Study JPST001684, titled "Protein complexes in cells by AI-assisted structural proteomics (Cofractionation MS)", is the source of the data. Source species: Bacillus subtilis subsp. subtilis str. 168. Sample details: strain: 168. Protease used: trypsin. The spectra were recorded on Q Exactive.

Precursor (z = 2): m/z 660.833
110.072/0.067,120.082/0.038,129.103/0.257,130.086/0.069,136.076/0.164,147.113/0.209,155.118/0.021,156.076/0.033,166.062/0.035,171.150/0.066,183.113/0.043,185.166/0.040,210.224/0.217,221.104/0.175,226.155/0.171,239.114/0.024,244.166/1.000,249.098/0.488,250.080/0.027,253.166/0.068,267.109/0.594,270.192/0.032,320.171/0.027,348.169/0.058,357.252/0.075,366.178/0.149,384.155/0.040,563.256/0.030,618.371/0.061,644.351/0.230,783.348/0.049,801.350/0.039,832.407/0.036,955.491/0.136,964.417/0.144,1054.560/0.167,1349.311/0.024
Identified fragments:
| m/z | ion |
|---|---|
| 147.113 | y1 +K |
| 244.166 | y2 +P |
| 357.252 | y3 +I |
| 955.491 | y8 |
| 1054.560 | y9 +V |
| 267.109 | b2 +EH |
| 366.178 | b3 +V |
| 801.350 | b7 |
| 964.417 | b8 +Y |
| 129.103 | y1-H2O |
| 130.086 | y1-NH3 |
| 226.155 | y2-H2O |
| 249.098 | b2-H2O |
| 348.169 | b3-H2O |
| 563.256 | b5-H2O |
| 783.348 | b7-H2O |
| 239.114 | a2 |
| 384.155 | internal YGY |
| 110.072 | H immonium |
| 136.076 | Y immonium |
Peptide matches:
* EHVSQYGYIPK [99%]
Elemental formula: C61H89N15O18
Bond coverage: 6 of 10
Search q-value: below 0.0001
Organism: Bacillus subtilis
Neutral mass: 1319.651 Da
Order not shown by the fragments: E1-H2, S4-G7